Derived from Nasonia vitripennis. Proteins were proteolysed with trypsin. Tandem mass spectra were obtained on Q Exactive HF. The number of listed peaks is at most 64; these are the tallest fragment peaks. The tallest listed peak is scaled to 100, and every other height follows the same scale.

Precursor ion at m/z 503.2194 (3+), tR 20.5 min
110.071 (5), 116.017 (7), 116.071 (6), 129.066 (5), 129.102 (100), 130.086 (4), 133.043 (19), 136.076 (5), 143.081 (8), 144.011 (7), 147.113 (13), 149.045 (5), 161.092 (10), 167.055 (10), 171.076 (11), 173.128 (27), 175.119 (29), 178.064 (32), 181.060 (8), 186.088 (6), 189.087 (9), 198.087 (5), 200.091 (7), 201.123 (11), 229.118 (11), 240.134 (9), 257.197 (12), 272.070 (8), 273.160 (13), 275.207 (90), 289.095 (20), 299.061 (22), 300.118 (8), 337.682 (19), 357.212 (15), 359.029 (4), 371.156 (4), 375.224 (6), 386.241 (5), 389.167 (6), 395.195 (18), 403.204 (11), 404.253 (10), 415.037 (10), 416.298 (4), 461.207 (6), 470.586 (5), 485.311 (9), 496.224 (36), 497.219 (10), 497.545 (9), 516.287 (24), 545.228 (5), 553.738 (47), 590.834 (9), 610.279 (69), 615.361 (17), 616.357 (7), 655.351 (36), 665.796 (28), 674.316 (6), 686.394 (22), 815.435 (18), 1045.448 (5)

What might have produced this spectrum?
C[+57.0215]QLDSDDEVRDR
Certainty: confident, 99%

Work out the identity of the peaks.
175.12 y1 | 273.16 y4(2+) | 337.68 y5(2+) | 395.20 y6(2+) | 496.22 y8(2+) | 553.74 y9(2+) | 610.28 y10(2+) | 289.10 b2 | 545.23 y9-17(2+) | 665.80 y11-17(2+) | 272.07 b2-17 | 133.04 a1 | 497.22 precursor-18(3+) | 497.55 precursor-17(3+)

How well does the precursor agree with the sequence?
Calc. m/z 503.2196, error -0.3 ppm.

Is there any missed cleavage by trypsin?
1, located after R10.

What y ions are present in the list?
y1, y4, y5, y6, y8, y9 and y10.